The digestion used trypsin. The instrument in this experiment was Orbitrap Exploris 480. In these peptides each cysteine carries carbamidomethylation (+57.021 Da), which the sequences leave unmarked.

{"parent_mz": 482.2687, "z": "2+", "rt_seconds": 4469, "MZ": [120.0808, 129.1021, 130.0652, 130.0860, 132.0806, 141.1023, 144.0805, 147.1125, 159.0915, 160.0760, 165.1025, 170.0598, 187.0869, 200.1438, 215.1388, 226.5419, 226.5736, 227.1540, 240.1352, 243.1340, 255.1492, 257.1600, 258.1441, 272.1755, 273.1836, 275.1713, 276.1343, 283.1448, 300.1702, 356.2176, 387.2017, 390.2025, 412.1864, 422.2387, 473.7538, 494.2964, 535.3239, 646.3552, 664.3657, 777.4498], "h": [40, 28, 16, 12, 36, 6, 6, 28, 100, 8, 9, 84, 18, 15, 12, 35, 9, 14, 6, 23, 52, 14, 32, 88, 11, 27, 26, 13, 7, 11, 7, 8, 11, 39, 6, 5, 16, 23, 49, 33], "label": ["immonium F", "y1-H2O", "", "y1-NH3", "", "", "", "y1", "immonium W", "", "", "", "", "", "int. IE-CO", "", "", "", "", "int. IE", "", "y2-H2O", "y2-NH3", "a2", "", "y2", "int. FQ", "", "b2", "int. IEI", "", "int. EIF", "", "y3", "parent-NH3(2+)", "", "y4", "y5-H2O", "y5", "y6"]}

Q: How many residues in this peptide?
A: Length: 7 residues.

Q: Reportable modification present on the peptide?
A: The answer is no.

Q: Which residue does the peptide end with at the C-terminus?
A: That is lysine (K).

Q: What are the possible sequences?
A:
* WIEIFQK | almost certain

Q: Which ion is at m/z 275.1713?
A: The signal at m/z 275.1713 corresponds to y2, namely the last 2 residues (QK), charge 1+.

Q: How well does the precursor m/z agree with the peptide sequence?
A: Calculation gives m/z 482.2686, hence an error of +0.3 ppm.

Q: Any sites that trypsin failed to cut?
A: Missed sites: 0.

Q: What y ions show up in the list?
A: y1, y2, y3, y4, y5 and y6.